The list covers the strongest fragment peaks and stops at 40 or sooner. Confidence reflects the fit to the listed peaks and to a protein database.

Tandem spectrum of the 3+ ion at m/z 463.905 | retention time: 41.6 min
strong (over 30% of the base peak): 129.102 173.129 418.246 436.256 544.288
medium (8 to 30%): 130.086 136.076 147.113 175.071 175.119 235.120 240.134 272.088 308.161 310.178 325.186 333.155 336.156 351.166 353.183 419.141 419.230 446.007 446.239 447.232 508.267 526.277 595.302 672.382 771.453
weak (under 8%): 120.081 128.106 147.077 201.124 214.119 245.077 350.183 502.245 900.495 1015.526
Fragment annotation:
y1-H2O: 129.102
y1-NH3: 130.086
imm(Y): 136.076
y2-NH3++: 147.077
y1: 147.113
a2: 173.129
SS internal: 175.071
b2: 201.124
PH internal: 235.120
DE internal: 245.077
y2: 310.178
SSDE internal: 419.141
y3: 447.232
y8++: 508.267
y4-H2O: 526.277
y4: 544.288
y10++: 595.302
y5: 672.382
y6: 771.453
y7: 900.495
y8: 1015.526
Ranking:
1. SISSDEVKPHYK | 0.99
Modifications: none
Calculated monoisotopic mass: 1388.6936 Da
Share of listed intensity explained: 56%
Protein: E3 ubiquitin-protein ligase listerin (LTN1, O94822)
Residues: 1100-1111
Observed mass: 1388.693 Da

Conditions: Species sampled: Homo sapiens. The study asks how the antiviral protein viperin affects cholesterol biosynthesis and which proteins it binds. FLAG-tagged viperin or empty vector was expressed in HEK293T cells, and anti-FLAG immunoprecipitates were analysed by label-free proteomics in triplicate to define the viperin interactome. The sample: strain: HEK293T; material: cells; genotype: 3x-FLAG-viperin overexpression; treatment: anti-FLAG pull-down; extract: anti-FLAG immunoprecipitation. Cleaved with trypsin. Instrument used: Orbitrap Fusion. Fragmentation used: HCD.